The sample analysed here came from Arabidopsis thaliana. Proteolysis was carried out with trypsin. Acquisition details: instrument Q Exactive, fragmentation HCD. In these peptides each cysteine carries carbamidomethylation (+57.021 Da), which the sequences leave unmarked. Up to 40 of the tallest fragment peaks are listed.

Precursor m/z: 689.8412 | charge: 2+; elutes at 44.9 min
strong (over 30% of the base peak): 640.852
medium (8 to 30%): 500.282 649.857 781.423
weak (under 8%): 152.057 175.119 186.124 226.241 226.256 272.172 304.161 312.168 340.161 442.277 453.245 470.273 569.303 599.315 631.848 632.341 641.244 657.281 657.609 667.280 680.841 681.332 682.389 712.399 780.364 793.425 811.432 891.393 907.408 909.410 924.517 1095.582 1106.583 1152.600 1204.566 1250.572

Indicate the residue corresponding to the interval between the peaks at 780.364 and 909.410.
The step is 129.046; glutamate (E) has residue mass 129.043 and matches it.

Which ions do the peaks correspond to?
{"y1 +R": 175.119, "y2 +E": 304.161, "y4 +PV": 500.282, "y5 +S(ph)": 667.280, "y6 +L": 780.364, "y7 +E": 909.410, "y11": 1250.572, "b2 +KG": 186.124, "b5 +GNI": 470.273, "b6 +E": 599.315, "b7 +L": 712.399, "b11": 1204.566, "y5-H3PO4": 569.303, "y6-H3PO4": 682.389, "y7-H3PO4": 811.432, "y7-H2O": 891.393, "y8-H3PO4": 924.517, "y10-H3PO4": 1095.582, "y11-H3PO4": 1152.600, "b4-NH3": 340.161, "b5-NH3": 453.245, "b8-H3PO4": 781.423, "b11-H3PO4": 1106.583, "a5": 442.277, "parent-H3PO4++": 640.852, "parent-H2O++": 680.841, "parent-NH3++": 681.332}

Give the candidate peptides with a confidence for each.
{"KGGNIELS(ph)PVER": "high"}